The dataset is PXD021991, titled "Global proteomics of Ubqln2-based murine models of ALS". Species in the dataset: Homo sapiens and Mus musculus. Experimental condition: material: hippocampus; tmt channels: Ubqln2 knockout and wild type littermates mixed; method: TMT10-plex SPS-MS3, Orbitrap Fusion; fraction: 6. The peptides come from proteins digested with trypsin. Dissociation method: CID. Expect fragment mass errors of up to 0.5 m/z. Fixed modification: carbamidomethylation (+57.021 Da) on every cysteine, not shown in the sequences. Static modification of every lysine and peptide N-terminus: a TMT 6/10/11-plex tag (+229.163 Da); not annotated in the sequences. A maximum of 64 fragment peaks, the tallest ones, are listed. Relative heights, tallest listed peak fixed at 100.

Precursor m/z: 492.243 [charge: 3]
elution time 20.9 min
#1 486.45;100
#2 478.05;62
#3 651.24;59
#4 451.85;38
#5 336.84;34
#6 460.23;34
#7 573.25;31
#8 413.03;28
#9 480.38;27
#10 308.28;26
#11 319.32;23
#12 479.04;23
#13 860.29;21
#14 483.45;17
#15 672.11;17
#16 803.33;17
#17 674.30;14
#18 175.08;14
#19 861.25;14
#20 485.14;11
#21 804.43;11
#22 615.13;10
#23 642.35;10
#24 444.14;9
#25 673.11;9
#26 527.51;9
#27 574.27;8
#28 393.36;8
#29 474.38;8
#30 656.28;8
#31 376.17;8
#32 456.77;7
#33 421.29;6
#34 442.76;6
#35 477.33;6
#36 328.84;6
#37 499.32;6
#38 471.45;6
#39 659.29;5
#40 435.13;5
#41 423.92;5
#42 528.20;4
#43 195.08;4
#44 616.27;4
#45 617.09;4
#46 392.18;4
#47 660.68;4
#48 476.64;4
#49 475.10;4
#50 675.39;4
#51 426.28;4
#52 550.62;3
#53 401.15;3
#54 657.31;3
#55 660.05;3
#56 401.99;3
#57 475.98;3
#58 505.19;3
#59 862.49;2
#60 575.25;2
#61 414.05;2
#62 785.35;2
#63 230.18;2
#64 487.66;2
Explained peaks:
175.08  y1
478.05  y4
615.13  y5
308.28  y5++
672.11  y6
336.84  y6++
401.15  y7++
451.85  y8++
444.14  b2
573.25  b3
674.30  b4
803.33  b5
860.29  b6
499.32  b7++
527.51  b8++
651.24  b10++
656.28  b4-H2O
785.35  b5-H2O
486.45  p-H2O+++
479.04  y4 13C
574.27  b3 13C
616.27  y5 13C
657.31  b4-H2O 13C
673.11  y6 13C
675.39  b4 13C
804.43  b5 13C
861.25  b6 13C
Peptide: TLETEGHGMDR
Probability correct: 99%
Next best: none
PTMs: only the fixed ones; Calculated monoisotopic mass: 1473.7085 Da; Intensity explained: 66%; Cleavages seen: 8 of 10; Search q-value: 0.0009; Taxon: Mus musculus; Neutral mass: 1473.707 Da